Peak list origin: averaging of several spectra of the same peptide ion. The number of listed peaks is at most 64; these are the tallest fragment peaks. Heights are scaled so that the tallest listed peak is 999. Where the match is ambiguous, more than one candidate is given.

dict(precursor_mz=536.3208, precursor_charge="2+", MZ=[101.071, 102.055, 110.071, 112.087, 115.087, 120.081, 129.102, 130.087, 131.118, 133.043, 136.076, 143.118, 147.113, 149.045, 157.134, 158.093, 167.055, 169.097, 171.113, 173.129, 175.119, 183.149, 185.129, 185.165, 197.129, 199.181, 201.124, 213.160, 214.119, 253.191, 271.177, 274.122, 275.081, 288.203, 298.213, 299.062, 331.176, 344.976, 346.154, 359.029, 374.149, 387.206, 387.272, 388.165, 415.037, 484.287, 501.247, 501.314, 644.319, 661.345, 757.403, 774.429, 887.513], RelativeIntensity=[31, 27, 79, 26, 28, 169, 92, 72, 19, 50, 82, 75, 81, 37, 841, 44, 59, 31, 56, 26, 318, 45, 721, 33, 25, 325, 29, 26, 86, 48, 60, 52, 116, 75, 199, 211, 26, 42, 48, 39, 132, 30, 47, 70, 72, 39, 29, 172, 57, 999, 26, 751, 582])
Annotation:
175.12 y1 +R
288.20 y2 +I
387.27 y3 +V
501.31 y4 +N
661.35 y5 +C[+57.0215]
331.18 y5^2
774.43 y6 +I
887.51 y7 +L
185.13 b2 +AL
298.21 b3 +L
158.09 y1-NH3
271.18 y2-NH3
484.29 y4-NH3
644.32 y5-NH3
757.40 y6-NH3
157.13 a2
185.17 internal-VI-CO
213.16 internal-VI
214.12 internal-NV
274.12 internal-IC[+57.0215]
275.08 internal-C[+57.0215]N
374.15 internal-C[+57.0215]NV
387.21 internal-LIC[+57.0215]
388.17 internal-IC[+57.0215]N
501.25 internal-LIC[+57.0215]N
112.09 Imm-R-NH3
133.04 Imm-C(cam)
Best match: ALLIC[+57.0215]NVIR
Estimated probability: 0.99
Modified residues: carbamidomethylation on C5
Formula: C47H86N14O12S
Theoretical neutral mass: 1070.6270 Da
Explained intensity: 75%
Bonds covered: 7 of 8

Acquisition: Species sampled: Escherichia coli. Fragmentation technique: HCD.